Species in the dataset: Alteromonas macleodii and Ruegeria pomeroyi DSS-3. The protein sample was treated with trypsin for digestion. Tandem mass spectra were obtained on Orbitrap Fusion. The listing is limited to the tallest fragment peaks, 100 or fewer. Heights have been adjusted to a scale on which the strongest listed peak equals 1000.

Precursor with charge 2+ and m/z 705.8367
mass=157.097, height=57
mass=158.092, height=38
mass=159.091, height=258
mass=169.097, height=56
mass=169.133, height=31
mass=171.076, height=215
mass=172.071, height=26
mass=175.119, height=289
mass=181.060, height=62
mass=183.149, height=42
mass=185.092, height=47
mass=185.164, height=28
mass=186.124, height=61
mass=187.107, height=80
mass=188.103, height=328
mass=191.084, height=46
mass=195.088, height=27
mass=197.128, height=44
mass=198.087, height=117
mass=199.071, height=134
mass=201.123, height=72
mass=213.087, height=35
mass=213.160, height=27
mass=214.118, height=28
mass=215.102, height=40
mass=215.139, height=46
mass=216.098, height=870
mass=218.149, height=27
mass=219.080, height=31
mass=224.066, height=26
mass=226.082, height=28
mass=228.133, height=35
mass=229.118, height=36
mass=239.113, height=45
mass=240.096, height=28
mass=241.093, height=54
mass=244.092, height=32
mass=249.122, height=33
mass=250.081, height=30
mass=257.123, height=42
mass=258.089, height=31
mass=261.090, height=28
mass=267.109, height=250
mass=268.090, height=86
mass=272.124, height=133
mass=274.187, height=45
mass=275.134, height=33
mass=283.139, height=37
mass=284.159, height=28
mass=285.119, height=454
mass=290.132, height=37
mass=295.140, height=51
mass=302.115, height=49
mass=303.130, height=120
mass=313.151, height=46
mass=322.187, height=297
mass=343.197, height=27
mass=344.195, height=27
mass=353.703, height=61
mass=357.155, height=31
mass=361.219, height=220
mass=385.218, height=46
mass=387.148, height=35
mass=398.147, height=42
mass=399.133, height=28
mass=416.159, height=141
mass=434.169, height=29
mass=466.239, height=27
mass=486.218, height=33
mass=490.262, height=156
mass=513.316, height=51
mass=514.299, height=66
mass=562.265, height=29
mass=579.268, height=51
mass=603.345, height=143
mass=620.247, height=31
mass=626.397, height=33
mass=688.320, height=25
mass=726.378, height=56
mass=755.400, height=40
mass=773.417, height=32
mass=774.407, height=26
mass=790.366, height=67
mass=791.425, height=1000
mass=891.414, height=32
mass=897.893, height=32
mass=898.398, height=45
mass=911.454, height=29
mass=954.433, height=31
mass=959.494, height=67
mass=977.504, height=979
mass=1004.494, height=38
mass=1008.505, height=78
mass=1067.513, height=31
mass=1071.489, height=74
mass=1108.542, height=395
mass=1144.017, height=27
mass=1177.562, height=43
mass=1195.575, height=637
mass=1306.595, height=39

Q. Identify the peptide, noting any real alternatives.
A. NTSMWSTLESVR, probability 99%

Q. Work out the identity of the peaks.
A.
y7: 791.425
y8: 977.504
b2: 216.098
y10: 1195.575
b3-H2O: 285.119
y9: 1108.542
a2: 188.103
y1: 175.119
imm(W): 159.091
y3: 361.219
y4: 490.262
y5: 603.345
b4-H2O: 416.159
b2-NH3: 199.071
b3: 303.130
b2-H2O: 198.087
internal SV: 187.107
y8-H2O: 959.494
internal SV-H2O: 169.097
internal SM-CO: 191.084
internal TL: 215.139
y2: 274.187
internal TL-H2O: 197.128
y10-H2O: 1177.562
y1-NH3: 158.092
a3: 275.134
y7-H2O: 773.417
internal SM: 219.080
b5: 620.247
b4: 434.169
y3-NH3: 344.195